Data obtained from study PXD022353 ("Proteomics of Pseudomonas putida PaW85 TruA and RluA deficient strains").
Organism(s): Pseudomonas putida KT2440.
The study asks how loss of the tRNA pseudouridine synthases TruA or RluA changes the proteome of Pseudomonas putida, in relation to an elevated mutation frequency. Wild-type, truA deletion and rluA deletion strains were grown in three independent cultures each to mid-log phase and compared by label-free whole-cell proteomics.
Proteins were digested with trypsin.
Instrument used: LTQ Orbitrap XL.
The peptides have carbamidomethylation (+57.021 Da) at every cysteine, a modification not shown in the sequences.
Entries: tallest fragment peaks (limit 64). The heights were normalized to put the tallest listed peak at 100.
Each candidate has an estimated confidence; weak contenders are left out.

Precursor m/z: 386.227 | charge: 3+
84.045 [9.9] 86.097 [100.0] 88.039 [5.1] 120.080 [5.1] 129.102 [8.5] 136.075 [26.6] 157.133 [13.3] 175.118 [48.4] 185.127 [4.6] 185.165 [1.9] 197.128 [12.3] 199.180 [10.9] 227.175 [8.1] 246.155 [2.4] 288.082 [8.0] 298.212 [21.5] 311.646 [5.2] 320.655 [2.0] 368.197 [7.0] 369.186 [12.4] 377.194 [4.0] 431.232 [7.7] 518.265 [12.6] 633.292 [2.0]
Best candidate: LLALLDSGQAR
Estimated confidence: secure, 99%
PTMs: none
Formula: C50H89N15O16
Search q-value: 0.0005
Taxon: Pseudomonas putida
Observed mass: 1155.659 Da
Residues whose order the peaks leave open: G8-Q9
Explained peaks:
84.045 [9.9] [Q-NH3 immonium] 86.097 [100.0] [L/I immonium] 88.039 [5.1] [D immonium] 120.080 [5.1] [n/a] 129.102 [8.5] [n/a] 136.075 [26.6] [n/a] 157.133 [13.3] [int(LA-CO)] 175.118 [48.4] [y1] 185.127 [4.6] [int(LA)] 185.165 [1.9] [n/a] 197.128 [12.3] [n/a] 199.180 [10.9] [a2] 227.175 [8.1] [b2] 246.155 [2.4] [y2] 288.082 [8.0] [n/a] 298.212 [21.5] [b3] 311.646 [5.2] [n/a] 320.655 [2.0] [n/a] 368.197 [7.0] [n/a] 369.186 [12.4] [n/a] 377.194 [4.0] [n/a] 431.232 [7.7] [y4] 518.265 [12.6] [y5] 633.292 [2.0] [y6]